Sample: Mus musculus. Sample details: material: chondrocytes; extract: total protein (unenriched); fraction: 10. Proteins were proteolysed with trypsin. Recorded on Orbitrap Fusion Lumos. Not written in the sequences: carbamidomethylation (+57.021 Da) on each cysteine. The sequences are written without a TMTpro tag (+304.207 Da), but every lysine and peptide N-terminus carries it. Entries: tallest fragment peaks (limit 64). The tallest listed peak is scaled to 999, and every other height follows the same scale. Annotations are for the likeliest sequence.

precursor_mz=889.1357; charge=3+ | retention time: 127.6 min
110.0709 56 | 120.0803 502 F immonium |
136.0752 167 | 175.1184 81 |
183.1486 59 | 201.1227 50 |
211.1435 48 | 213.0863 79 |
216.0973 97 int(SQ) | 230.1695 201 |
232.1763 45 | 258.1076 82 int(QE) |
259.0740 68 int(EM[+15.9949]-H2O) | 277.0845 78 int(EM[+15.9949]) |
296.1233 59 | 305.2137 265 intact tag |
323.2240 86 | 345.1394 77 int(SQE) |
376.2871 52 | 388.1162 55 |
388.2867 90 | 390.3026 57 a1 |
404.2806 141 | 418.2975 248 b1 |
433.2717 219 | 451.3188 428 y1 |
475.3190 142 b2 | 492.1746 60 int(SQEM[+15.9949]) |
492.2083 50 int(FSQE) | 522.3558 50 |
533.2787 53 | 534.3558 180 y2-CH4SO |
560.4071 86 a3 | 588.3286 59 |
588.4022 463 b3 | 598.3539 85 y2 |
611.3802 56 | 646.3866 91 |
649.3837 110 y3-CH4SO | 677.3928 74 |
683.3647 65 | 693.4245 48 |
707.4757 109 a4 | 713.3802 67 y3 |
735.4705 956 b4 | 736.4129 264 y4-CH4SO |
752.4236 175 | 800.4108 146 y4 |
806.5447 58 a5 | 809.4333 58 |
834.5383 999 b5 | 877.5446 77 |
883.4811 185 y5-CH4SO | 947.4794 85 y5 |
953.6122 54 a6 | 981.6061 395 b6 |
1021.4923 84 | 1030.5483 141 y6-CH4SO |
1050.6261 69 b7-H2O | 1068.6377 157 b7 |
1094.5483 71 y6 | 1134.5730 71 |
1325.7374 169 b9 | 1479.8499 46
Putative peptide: LGLFVFSQEM[+15.9949]VFFSDM[+15.9949]K (almost certain, 99%)
PTMs: oxidation on M10 and oxidation on M16; Formula: C112[13C]14H191N21[15N]4O33S2; Calculated mass: 2664.3829 Da; Intensity explained: 74%; Backbone bonds with an ion: 14 of 16; Taxon: Mus musculus; Observed mass: 2664.385 Da; Order not fixed by the main ion series: Q8-E9, M10-V11